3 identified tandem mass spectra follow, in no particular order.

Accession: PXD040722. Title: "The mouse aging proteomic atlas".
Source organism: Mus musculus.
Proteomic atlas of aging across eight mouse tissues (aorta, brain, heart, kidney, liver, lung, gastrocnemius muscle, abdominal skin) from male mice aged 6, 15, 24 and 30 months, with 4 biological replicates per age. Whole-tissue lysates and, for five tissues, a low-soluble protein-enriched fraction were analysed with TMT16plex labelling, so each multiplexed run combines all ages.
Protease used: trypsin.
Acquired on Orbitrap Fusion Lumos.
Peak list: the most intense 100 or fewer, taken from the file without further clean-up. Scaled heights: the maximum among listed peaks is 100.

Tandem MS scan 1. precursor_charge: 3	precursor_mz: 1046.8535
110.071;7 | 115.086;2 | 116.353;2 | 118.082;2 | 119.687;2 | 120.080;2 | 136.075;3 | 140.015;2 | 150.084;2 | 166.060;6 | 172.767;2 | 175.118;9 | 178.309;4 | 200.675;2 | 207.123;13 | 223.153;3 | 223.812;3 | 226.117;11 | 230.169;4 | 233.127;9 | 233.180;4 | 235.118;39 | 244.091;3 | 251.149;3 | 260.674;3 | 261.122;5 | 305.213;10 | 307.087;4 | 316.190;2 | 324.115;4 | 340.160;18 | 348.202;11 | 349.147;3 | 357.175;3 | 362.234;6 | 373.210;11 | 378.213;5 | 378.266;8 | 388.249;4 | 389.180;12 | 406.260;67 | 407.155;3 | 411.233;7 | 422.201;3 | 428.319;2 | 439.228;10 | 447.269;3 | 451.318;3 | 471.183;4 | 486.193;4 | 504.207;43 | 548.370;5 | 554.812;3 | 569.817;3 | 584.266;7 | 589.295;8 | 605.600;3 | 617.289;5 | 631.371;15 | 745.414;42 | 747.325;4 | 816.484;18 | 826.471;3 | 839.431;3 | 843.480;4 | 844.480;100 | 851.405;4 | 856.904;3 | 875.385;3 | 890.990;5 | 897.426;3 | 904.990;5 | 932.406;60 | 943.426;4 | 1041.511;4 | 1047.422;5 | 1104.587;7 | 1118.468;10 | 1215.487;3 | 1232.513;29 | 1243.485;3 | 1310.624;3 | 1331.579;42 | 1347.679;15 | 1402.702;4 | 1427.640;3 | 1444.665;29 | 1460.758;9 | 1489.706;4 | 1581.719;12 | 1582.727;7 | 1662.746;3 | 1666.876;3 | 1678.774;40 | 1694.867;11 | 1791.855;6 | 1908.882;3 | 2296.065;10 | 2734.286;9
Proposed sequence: [+304.2071]-TPQNVPYQDLPHLVNADGQYLFC[+45.9877]R
Probability correct: 90%
From protein: Monoglyceride lipase (Mgll, O35678); Residues: 10-33; Protein's organism: Mus musculus; Neutral mass: 3137.539 Da
Fragment annotation: 110.07 is Imm-H, 120.08 is Imm-F, 136.08 is Imm-Y, 175.12 is y1, 207.12 is int(PH-CO), 223.15 is int(HL-CO), 226.12 is int(PQ), 233.13 is int(PY-CO), 235.12 is int(PH), 244.09 is int(QD), 251.15 is int(HL), 261.12 is int(PY), 305.21 is whole tag, 307.09 is y2-NH3, 324.12 is y2, 340.16 is int(PQN), 348.20 is int(LPH), 349.15 is int(GQY), 357.18 is int(QDL), 378.27 is a1, 389.18 is int(PYQ), 406.26 is b1, 407.16 is int(YQD), 439.23 is int(PQNV), 447.27 is int(PHLV), 471.18 is y3, 504.21 is int(PYQD), 584.27 is y4, 617.29 is int(PYQDL), 631.37 is b3, 745.41 is b4, 747.33 is y5, 816.48 is a5, 826.47 is b5-H2O, 839.43 is b12-NH3++, 844.48 is b5, 875.39 is y6, 932.41 is y7, 1104.59 is b7, 1118.47 is y9, 1215.49 is y10-NH3, 1232.51 is y10, 1331.58 is y11, 1347.68 is b9, 1427.64 is y12-NH3, 1444.67 is y12, 1460.76 is b10, 1581.72 is y13, 1582.73 is y13 13C, 1666.88 is a12, 1678.77 is y14, 1694.87 is b12, 1791.86 is y15

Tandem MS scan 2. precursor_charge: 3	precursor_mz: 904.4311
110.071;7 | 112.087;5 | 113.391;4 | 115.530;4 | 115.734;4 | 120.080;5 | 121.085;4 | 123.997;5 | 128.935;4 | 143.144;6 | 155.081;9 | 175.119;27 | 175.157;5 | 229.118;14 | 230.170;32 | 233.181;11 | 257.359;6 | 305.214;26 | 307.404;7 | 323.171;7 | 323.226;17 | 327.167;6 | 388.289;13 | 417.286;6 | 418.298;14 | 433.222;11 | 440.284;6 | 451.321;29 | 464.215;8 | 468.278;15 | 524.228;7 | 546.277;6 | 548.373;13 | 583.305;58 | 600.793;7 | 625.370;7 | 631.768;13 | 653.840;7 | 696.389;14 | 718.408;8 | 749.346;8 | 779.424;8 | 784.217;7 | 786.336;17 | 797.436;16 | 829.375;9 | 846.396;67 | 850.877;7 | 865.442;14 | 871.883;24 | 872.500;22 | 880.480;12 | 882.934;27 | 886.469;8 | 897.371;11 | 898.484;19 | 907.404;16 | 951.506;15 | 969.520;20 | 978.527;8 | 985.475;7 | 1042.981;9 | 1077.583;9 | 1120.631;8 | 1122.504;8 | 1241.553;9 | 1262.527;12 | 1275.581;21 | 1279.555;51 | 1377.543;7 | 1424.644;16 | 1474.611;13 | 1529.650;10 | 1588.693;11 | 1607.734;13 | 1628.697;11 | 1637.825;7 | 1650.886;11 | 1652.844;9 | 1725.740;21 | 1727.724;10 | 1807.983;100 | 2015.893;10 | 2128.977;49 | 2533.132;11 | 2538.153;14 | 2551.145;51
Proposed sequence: [+304.2071]-YDITTAPGPPDQC[+45.9877]RPPQVTC[+45.9877]R
Probability correct: 90%
From protein: Fibronectin type-III domain-containing protein 3A (Fndc3a, Q8BX90); Residues: 750-770; Protein's organism: Mus musculus; Neutral mass: 2710.271 Da
Fragment annotation: 112.09 is Imm-R-NH3, 155.08 is int(PG), 175.12 is y1, 229.12 is int(DI), 305.21 is whole tag, 323.17 is int(PPQ), 327.17 is int(TAPG), 440.28 is a1, 464.22 is int(PGPPD), 468.28 is b1, 524.23 is y4, 583.31 is b2, 631.77 is y10-NH3++, 696.39 is b3, 749.35 is y6, 779.42 is b4-H2O, 786.34 is y13-NH3++, 797.44 is b4, 829.38 is y7-NH3, 846.40 is y7, 871.88 is y15++, 880.48 is b5-H2O, 898.48 is b5, 907.40 is y16++, 951.51 is b6-H2O, 969.52 is b6, 985.48 is y8-NH3, 1122.50 is y20++, 1262.53 is y10-NH3, 1279.56 is y10, 1377.54 is y11-NH3, 1474.61 is y12-NH3, 1588.69 is y13, 1725.74 is y15-NH3, 2015.89 is y18, 2128.98 is y19

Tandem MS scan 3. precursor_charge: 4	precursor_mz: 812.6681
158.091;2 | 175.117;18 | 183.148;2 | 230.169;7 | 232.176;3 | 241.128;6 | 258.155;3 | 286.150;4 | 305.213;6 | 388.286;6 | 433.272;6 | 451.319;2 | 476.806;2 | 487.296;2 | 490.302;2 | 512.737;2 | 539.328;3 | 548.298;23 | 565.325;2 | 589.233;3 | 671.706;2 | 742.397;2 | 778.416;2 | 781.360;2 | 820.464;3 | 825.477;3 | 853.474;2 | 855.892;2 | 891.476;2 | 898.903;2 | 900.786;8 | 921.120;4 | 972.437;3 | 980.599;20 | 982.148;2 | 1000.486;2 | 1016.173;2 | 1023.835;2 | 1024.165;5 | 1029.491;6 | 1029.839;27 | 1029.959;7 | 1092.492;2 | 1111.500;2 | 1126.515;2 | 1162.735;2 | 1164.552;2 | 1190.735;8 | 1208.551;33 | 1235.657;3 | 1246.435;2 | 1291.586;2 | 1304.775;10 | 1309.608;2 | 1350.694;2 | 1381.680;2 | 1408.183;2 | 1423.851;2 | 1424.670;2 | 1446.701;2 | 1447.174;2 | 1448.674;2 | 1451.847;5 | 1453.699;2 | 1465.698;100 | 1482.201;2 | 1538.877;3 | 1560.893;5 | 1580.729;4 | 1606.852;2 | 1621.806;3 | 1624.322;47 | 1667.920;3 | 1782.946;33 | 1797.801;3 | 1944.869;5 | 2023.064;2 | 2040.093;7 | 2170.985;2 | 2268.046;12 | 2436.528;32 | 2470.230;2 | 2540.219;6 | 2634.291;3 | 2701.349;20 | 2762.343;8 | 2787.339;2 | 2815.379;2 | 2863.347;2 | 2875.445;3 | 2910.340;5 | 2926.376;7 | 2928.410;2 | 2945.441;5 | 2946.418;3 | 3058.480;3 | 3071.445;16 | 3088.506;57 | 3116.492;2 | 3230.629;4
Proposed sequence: [+304.2071]-QDK[+304.2071]PINFSEDTRPSPC[+45.9877]YQLAQR
Probability correct: 90%
From protein: Large ribosomal subunit protein mL38 (Mrpl38, Q8K2M0); Residues: 275-296; Protein's organism: Mus musculus; Neutral mass: 3246.643 Da
Fragment annotation: 158.09 is y1-NH3, 175.12 is y1, 258.16 is int(TR), 286.15 is y2-NH3, 305.21 is whole tag, 433.27 is b1, 487.30 is y4, 512.74 is y8++, 539.33 is b4++, 548.30 is b2, 778.42 is y6, 898.90 is y15++, 900.79 is y20+++, 921.12 is b18+++, 972.44 is y16++, 980.60 is b3, 1111.50 is y9, 1162.74 is a5, 1190.74 is b5, 1208.55 is y10, 1304.78 is b6, 1408.18 is y21++, 1423.85 is a7, 1448.67 is y12-NH3, 1451.85 is b7, 1465.70 is y12, 1538.88 is b8, 1580.73 is y13, 1624.32 is precursor++, 1667.92 is b9, 1782.95 is b10, 2023.06 is b12-NH3, 2040.09 is b12, 2170.99 is y18, 2268.05 is y19, 2470.23 is b16, 2815.38 is y21